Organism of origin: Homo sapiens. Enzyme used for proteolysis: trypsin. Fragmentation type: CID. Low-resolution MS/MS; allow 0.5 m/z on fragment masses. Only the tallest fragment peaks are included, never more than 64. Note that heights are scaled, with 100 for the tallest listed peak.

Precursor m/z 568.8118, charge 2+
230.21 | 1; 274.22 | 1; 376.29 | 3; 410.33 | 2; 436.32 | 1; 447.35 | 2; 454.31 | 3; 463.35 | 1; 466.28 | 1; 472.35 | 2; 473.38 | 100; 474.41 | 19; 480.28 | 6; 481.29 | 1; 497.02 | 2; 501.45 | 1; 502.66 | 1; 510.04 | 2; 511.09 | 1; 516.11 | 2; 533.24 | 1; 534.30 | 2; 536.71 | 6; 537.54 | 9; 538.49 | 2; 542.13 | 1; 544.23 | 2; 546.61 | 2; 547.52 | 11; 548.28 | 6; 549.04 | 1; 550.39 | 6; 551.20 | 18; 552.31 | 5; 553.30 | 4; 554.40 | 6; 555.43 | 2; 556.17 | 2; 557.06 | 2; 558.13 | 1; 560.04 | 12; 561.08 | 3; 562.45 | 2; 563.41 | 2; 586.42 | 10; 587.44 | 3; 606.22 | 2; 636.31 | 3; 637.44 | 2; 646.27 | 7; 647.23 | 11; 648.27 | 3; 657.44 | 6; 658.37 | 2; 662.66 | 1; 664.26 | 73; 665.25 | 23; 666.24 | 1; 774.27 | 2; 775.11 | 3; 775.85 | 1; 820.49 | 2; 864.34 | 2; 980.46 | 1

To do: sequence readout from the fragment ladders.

The precursor m/z of 568.8118 at charge 2+ translates to a neutral mass of 1135.609 Da.

Start at 19.018 (water plus a proton) and follow the y series from the C-terminus:
y1 376.29: +357.27 = K(+229.16)
y2 473.38: +97.09 = P
y3 586.42: +113.04 = L/I
y4 657.44: +71.02 = A
y5 820.49: +163.05 = Y
The gap from the last y ion to the whole peptide (MH+) is 316.13, which corresponds to a gap that could be C(+57.02) + R

b series, read from the N-terminus, beginning at a proton (1.007):
b? 480.28: +479.27 = a gap, left open
b? 551.20: +70.92 = A
b? 664.26: +113.06 = L/I
What remains between the final b ion and the whole peptide (MH+, less water)? 454.35 = a gap that could be K(+229.16) + P

Putting the steps together: [316.13]YALPK[TMT6plex]. This is not a full sequence. I and L are not distinguished.

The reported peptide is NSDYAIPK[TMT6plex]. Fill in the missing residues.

NSD weighs 316.102, for the gap of 316.13.
Whole peptide: calculated 1135.608 Da, measured 1135.609.

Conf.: 99%
Fragment ions: 473.38 y2, 664.26 b6, 665.25 b6 isotope, 474.41 y2 isotope, 551.20 b5, 560.04 p-H2O²⁺, 647.23 b6-NH3, 586.42 y3, 646.27 b6-H2O, 657.44 y4, 480.28 b4, 552.31 b5 isotope, 376.29 y1, 648.27 b6-NH3 isotope, 636.31 a6, 587.44 y3 isotope, 658.37 y4 isotope, 820.49 y5, 481.29 b4 isotope